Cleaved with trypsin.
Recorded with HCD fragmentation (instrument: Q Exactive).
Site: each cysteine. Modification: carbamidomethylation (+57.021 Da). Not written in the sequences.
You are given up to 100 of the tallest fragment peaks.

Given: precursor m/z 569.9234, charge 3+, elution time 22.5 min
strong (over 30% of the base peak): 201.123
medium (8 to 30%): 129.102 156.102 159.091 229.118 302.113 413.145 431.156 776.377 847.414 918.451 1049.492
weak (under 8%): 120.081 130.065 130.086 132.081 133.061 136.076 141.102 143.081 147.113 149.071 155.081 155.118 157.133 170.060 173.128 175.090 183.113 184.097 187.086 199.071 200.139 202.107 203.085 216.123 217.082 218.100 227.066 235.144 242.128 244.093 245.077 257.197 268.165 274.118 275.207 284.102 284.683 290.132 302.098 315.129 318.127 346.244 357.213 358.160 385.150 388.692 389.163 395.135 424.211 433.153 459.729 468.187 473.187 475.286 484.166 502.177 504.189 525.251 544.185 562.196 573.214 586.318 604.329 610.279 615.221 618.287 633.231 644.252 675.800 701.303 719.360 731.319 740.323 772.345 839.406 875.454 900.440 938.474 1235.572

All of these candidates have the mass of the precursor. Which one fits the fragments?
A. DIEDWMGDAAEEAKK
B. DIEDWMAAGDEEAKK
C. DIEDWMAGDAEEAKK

B fits best. Count the b and y ions that match: 16 for A, 21 for B and 18 for C.

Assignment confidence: confident, 99%
Peak labels: 129.102 -> y(1)-H2O, 130.086 -> y(1)-NH3, 143.081 -> AA internal, 147.113 -> y(1), 159.091 -> imm(W), 175.090 -> MA-CO internal, 200.139 -> AK internal, 201.123 -> a(2), 203.085 -> MA internal, 217.082 -> ED-CO internal, 227.066 -> ED-H2O internal, 229.118 -> b(2), 244.093 -> AGD internal, 245.077 -> ED internal, 257.197 -> y(2)-H2O, 274.118 -> DW-CO internal, 275.207 -> y(2), 290.132 -> WM-CO internal, 302.098 -> GDE internal, 302.113 -> DW internal, 315.129 -> AAGD internal, 318.127 -> WM internal, 346.244 -> y(3), 358.160 -> b(3), 388.692 -> y(7)²⁺, 389.163 -> WMA internal, 413.145 -> EDW-H2O internal, 424.211 -> y(8)²⁺, 431.156 -> EDW internal, 433.153 -> DWM internal, 459.729 -> y(9)²⁺, 473.187 -> b(4), 475.286 -> y(4), 504.189 -> DWMA internal, 525.251 -> y(10)²⁺, 562.196 -> EDWM internal, 586.318 -> y(5)-H2O, 604.329 -> y(5), 618.287 -> y(11)²⁺, 675.800 -> y(12)²⁺, 719.360 -> y(6), 731.319 -> y(13)-H2O²⁺, 740.323 -> y(13)²⁺, 776.377 -> y(7), 847.414 -> y(8), 900.440 -> y(9)-H2O, 918.451 -> y(9), 1049.492 -> y(10), 1235.572 -> y(11)